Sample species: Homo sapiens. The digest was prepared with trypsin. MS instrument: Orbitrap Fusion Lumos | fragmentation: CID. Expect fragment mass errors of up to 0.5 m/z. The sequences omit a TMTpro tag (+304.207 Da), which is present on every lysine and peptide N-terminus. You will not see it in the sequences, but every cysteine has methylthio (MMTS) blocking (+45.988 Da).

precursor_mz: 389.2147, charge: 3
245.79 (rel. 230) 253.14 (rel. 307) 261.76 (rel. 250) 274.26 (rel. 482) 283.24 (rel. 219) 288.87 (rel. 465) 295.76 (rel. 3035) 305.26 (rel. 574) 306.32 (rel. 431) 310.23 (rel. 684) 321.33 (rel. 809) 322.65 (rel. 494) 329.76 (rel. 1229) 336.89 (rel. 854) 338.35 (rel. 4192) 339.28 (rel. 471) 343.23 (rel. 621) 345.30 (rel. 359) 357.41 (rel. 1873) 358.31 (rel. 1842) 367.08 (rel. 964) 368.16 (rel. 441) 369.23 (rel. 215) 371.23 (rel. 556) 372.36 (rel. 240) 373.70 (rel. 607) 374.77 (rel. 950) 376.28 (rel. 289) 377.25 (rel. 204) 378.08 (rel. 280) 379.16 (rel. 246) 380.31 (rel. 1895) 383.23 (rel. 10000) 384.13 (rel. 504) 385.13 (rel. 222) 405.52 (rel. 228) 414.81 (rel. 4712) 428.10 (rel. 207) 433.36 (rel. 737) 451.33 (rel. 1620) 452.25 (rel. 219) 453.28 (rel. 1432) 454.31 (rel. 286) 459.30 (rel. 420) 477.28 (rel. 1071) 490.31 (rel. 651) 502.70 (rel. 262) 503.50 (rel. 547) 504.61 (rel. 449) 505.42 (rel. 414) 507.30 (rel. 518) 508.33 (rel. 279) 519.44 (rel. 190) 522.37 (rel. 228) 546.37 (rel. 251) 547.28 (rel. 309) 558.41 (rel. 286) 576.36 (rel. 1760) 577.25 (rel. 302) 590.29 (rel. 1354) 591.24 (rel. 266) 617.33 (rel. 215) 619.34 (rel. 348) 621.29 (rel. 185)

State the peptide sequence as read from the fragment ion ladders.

A neutral mass of 1164.622 Da follows from the precursor at m/z 389.2147 with charge 3+.

Stepping through the y ions from the C-terminus, beginning from water plus a proton (19.018):
y2 338.35: +319.33 = a gap (could be R + Y, in either order)
y3 453.28: +114.93 = D
y4 590.29: +137.01 = H
From the last y ion up to MH+: 575.34 = a gap (could be D + R, after taking off the terminal +304.21, in either order)

b series from the N-terminal end, starting value H+ (1.007):
b1 376.28: +375.27 = A with the terminal +304.21
b2 477.28: +101.00 = T
b3 576.36: +99.08 = V

So far the sequence reads ATVHD[gap 319.33], with masses in place of the unread parts.

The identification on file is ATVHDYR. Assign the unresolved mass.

319.33 = YR (calculated 319.164)
Total: 1164.621 Da calculated, 1164.622 Da from the precursor.

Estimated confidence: 95%
Peak identities: y4 2+ = 295.76; y2 = 338.35; b4 2+ = 357.41; b1 = 376.28; precursor-H2O 3+ = 383.23; b5 2+ = 414.81; y3 = 453.28; y3 iso1 = 454.31; b2 = 477.28; b3 = 576.36; b3 iso1 = 577.25; y4 = 590.29; y4 iso1 = 591.24